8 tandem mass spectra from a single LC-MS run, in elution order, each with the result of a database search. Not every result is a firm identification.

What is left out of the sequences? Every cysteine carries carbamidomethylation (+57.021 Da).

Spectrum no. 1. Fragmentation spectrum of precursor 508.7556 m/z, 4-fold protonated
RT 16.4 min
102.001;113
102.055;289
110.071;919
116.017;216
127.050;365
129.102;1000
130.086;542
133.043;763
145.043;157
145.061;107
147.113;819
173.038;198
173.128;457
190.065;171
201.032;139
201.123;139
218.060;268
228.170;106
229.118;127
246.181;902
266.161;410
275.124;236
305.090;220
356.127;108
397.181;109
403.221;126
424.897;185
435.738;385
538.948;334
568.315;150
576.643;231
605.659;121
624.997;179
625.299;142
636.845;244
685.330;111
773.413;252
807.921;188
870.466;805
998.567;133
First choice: unassigned
Observed mass: 2030.993 Da

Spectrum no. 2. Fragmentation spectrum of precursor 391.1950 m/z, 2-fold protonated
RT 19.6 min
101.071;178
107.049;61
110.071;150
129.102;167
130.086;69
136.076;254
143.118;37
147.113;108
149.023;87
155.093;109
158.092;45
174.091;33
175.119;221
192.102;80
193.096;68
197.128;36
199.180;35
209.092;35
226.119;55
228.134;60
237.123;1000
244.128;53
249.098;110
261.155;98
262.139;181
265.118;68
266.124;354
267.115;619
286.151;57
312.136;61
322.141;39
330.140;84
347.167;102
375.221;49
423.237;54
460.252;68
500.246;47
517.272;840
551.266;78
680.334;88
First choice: TYGLGDR
Est. probability: 99%
Observed mass: 780.375 Da
Fragment ions: 175.119 y1 +R, 347.167 y3 +GD, 460.252 y4 +L, 517.272 y5 +G, 680.334 y6 +Y, 265.118 b2 +TY, 322.141 b3 +G, 158.092 y1-NH3, 330.140 y3-NH3, 500.246 y5-NH3, 237.123 a2, 228.134 GLG internal, 136.076 imm. Y

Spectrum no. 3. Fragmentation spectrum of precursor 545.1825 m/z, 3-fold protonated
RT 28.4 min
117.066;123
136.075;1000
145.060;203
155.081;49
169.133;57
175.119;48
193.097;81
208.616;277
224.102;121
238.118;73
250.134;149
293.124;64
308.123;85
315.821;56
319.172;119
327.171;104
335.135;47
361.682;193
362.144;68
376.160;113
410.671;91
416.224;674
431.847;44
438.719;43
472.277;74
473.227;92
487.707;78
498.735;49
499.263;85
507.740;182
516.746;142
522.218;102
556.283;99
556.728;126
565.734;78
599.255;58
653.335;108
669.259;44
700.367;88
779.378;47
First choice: SGYSS[Phospho]PGS[Phospho]PGT[Phospho]PGSR
Est. probability: 85%
Close rivals: SGYS[Phospho]SPGS[Phospho]PGT[Phospho]PGSR, probability 15%
These differ only in where the modification sits.
Observed mass: 1632.526 Da
Fragment ions (top candidate): 175.119 y1 +R, 319.172 y3 +GS, 416.224 y4 +P, 208.616 y4²⁺, 376.160 y7²⁺ +PGT[Phospho], 145.060 b2 +SG, 308.123 b3 +Y, 499.263 y5-H3PO4, 250.134 y5-H3PO4²⁺, 556.283 y6-H3PO4, 653.335 y7-H3PO4, 327.171 y7-H3PO4²⁺, 410.671 y8-H3PO4²⁺, 487.707 y10-H3PO4²⁺, 117.066 a2, 155.081 PG internal, 136.075 imm. Y

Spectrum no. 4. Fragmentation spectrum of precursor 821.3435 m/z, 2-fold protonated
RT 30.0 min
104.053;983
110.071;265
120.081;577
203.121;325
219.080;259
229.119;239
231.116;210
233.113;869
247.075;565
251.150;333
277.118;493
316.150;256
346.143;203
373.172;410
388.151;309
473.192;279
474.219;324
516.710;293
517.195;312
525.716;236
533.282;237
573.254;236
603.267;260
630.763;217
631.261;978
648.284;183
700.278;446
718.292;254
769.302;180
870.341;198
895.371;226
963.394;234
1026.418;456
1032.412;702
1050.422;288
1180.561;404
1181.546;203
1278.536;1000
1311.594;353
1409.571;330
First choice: HLS[Phospho]NVSSTGSIDMVD
Est. probability: 99%
Observed mass: 1640.672 Da
Fragment ions: 233.113 y2 +VD, 251.150 b2 +HL, 631.261 b5 +S[Phospho]NV, 718.292 b6 +S, 963.394 b9 +STG, 1050.422 b10 +S, 525.716 b10²⁺, 1278.536 b12 +ID, 1409.571 b13 +M, 346.143 y3-H2O, 533.282 b5-H3PO4, 700.278 b6-H2O, 473.192 b9-H2O²⁺, 1032.412 b10-H2O, 516.710 b10-H2O²⁺, 573.254 b11-H2O²⁺, 1180.561 b12-H3PO4, 630.763 b12-H2O²⁺, 1311.594 b13-H3PO4, 603.267 a5, 203.121 MV-CO internal, 219.080 DM-CO internal, 229.119 ID internal, 231.116 MV internal, 247.075 DM internal, 316.150 SID internal, 373.172 GSID internal, 104.053 imm. M, 110.071 imm. H

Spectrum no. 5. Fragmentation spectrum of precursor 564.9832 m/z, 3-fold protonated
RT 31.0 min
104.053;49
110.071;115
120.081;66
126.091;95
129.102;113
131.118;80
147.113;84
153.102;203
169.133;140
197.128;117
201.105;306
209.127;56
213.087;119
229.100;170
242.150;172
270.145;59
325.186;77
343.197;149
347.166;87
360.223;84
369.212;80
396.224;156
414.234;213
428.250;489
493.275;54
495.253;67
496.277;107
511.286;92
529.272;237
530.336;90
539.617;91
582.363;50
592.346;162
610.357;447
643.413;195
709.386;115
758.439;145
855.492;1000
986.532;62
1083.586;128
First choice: LQTAPVPMPDLK[Acetyl]NVK
Est. probability: 90%
Observed mass: 1691.928 Da
Fragment ions: 147.113 y1 +K, 360.223 y3 +NV, 643.413 y5 +LK[Acetyl], 758.439 y6 +D, 855.492 y7 +P, 428.250 y7²⁺, 986.532 y8 +M, 1083.586 y9 +P, 242.150 b2 +LQ, 343.197 b3 +T, 414.234 b4 +A, 511.286 b5 +P, 610.357 b6 +V, 129.102 y1-H2O, 325.186 b3-H2O, 396.224 b4-H2O, 493.275 b5-H2O, 592.346 b6-H2O, 582.363 a6, 169.133 PV-CO internal, 197.128 PV internal, 201.105 PM-CO internal, 213.087 PD internal, 229.100 PM internal, 270.145 TAP internal, 369.212 TAPV internal, 496.277 PDLK[Acetyl] internal, 709.386 PDLK[Acetyl]NV internal, 104.053 imm. M, 126.091 imm. K(ac)-NH3

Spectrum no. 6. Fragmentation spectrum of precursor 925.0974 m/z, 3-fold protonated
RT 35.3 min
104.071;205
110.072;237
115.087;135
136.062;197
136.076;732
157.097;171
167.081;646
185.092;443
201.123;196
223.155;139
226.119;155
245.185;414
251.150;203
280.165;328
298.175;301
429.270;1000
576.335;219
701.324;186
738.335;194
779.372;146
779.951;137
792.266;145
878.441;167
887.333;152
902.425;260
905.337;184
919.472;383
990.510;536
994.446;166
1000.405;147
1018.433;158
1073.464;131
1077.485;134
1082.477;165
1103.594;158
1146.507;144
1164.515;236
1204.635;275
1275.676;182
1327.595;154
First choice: S[Phospho]STGSIDMVDSPQLATLADEVSASLAK
Est. probability: 20%
Close rivals: SSTGSIDMVDS[Phospho]PQLATLADEVSASLAK, probability 20%; SSTGS[Phospho]IDMVDSPQLATLADEVSASLAK, probability 5%; SST[Phospho]GSIDMVDSPQLATLADEVSASLAK, probability 5%
These differ only in where the modification sits.
Observed mass: 2772.270 Da
Fragment ions (top candidate): 576.335 y6, 919.472 y9 +DEV, 990.510 y10 +A, 1103.594 y11 +L, 1204.635 y12 +T, 1275.676 y13 +A, 201.123 y2-NH3

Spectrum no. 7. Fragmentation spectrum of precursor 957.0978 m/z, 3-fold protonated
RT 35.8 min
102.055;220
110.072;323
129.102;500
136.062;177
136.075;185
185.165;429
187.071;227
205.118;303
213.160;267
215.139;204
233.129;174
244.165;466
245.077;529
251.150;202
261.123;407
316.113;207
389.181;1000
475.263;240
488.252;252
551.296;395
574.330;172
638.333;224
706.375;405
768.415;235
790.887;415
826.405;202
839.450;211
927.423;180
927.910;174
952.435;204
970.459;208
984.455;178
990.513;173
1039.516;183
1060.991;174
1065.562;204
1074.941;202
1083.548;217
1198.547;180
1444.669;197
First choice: HLSNVSSTGSIDM[Oxidation]VDS[Phospho]PQLATLADEVS
Est. probability: 85%
Observed mass: 2868.272 Da
Fragment ions: 205.118 y2 +VS, 251.150 b2 +HL, 551.296 b5 +SNV, 638.333 b6 +S, 826.405 b8 +ST, 970.459 b10 +GS, 1083.548 b11 +I, 1444.669 b14 +DM[Oxidation]V, 952.435 b10-H2O, 927.423 b18-H3PO4²⁺, 316.113 ADE internal, 102.055 imm. E, 110.072 imm. H

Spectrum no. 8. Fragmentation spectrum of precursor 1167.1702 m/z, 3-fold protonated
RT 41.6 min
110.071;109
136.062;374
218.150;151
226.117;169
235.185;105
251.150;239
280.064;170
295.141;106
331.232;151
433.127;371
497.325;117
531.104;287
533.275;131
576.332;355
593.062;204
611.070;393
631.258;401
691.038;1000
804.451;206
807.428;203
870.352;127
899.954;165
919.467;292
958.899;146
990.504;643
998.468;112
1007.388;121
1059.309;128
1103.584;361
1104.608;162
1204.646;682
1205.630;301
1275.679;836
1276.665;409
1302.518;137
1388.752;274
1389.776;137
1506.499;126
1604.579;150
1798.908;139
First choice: HLS[Phospho]NVSSTGS[Phospho]IDM[Oxidation]VDS[Phospho]PQLATLADEVSASLAK
Est. probability: 20%
Close rivals: HLS[Phospho]NVSST[Phospho]GSIDM[Oxidation]VDS[Phospho]PQLATLADEVSASLAK, probability 20%; HLS[Phospho]NVSS[Phospho]TGSIDM[Oxidation]VDS[Phospho]PQLATLADEVSASLAK, probability 15%; HLS[Phospho]NVS[Phospho]STGSIDM[Oxidation]VDS[Phospho]PQLATLADEVSASLAK, probability 10%
These differ only in where the modification sits.
Observed mass: 3498.489 Da
Fragment ions (top candidate): 218.150 y2 +AK, 331.232 y3 +L, 576.332 y6 +SAS, 804.451 y8 +EV, 919.467 y9 +D, 990.504 y10 +A, 1103.584 y11 +L, 1204.646 y12 +T, 1275.679 y13 +A, 1388.752 y14 +L, 807.428 y16²⁺ +PQ, 251.150 b2 +HL, 631.258 b5 +S[Phospho]NV, 1604.579 b14, 533.275 b5-H3PO4, 1007.388 b18-H3PO4²⁺, 226.117 PQ internal, 110.071 imm. H

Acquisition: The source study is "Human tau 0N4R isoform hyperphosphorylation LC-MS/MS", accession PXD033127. Sample species: Homo sapiens. Conditions of this sample: material: recombinant tau 0N4R protein; genotype: wild type tau; treatment: PKA then SAPK4 phosphorylation. Protease used: trypsin. MS/MS acquired on Q Exactive.